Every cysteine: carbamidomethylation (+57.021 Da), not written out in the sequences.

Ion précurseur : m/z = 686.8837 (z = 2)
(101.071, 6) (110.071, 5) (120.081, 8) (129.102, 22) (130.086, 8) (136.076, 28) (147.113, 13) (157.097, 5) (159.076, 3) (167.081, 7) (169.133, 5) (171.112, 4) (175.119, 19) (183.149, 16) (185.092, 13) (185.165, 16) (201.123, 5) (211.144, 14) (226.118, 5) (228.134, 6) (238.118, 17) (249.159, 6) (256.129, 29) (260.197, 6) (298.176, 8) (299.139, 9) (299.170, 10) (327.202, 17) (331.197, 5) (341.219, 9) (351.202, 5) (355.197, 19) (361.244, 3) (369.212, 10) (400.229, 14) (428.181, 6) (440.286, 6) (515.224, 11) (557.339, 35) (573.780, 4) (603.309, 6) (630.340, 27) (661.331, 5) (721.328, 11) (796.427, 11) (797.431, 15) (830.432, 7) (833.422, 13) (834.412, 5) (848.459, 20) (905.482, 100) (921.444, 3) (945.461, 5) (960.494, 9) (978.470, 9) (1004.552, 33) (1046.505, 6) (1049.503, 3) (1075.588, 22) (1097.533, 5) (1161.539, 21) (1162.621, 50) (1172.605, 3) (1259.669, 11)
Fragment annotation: 175.12 y1 +R, 557.34 y5, 848.46 y7 +YQ, 905.48 y8 +G, 1004.55 y9 +V, 1075.59 y10 +A, 1162.62 y11 +S, 1259.67 y12 +P, 630.34 y12^2+, 211.14 b2 +IP, 298.18 b3 +S, 369.21 b4 +A, 351.20 b4-H2O, 183.15 a2, 341.22 a4, 129.10 int(VG-CO), 157.10 int(VG), 159.08 int(SA), 167.08 int(PS-H2O), 171.11 int(AV), 185.09 int(PS), 226.12 int(QP), 228.13 int(AVG), 238.12 int(PSA-H2O), 256.13 int(PSA), 355.20 int(PSAV), 101.07 imm(Q), 136.08 imm(Y)
Likeliest peptide: IPSAVGYQPTLAR 99%
Mods: none; Monoisotopic mass: 1371.7510 Da; Matched intensity: 65%; Cleavages seen: 8 of 12; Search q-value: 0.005

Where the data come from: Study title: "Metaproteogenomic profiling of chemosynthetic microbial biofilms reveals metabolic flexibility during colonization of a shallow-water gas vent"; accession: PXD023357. Experimental condition: organism: microbial mat metagenome (Epsilon- and Gammaproteobacteria); material: filamentous microbial biofilm; setting: shallow-water marine gas vent, about 3 m depth; extract: total protein, Laemmli buffer and urea, in-gel trypsin digest; method: label-free nanoLC-MS/MS, C18, Q Exactive HF, data-dependent acquisition. Proteins were cut into peptides with trypsin.